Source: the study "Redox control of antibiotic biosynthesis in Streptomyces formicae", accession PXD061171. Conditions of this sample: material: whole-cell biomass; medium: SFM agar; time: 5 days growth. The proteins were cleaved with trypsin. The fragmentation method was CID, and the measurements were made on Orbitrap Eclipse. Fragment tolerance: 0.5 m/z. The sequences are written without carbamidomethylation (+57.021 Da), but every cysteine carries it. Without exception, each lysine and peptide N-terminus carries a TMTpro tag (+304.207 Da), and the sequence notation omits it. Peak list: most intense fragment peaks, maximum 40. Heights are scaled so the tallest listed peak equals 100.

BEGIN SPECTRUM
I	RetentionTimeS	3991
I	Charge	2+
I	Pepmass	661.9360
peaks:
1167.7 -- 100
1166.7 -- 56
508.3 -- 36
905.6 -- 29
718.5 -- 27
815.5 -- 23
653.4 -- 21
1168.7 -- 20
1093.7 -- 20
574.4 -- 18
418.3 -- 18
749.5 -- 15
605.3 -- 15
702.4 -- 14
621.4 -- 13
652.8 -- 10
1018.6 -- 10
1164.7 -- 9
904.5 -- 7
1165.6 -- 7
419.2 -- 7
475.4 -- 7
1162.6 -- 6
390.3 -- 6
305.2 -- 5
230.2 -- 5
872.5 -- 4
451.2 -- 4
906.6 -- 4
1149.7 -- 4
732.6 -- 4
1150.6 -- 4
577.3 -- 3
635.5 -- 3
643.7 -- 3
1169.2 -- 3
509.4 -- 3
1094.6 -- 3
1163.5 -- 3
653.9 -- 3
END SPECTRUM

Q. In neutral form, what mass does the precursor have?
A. 1321.857 Da, found by subtracting 1.00728 from the m/z and multiplying the difference by 2.

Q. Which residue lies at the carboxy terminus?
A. K, lysine.

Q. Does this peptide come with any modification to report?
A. No.

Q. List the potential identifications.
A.
1. LGVQLGK - 0.99

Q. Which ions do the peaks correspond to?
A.
a1	390.3
b1	418.3
b1 13C	419.2
y1	451.2
b2	475.4
y2	508.3
y2 13C	509.4
b3	574.4
y3	621.4
parent-18^2+	652.8
b4	702.4
y4-17	732.6
y4	749.5
b5	815.5
b6	872.5
y6	905.6
y6 13C	906.6

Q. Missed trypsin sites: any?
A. No, none.

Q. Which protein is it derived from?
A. PKS ACP (KY5_6667c, A0A291QJR8), residues 57 to 63.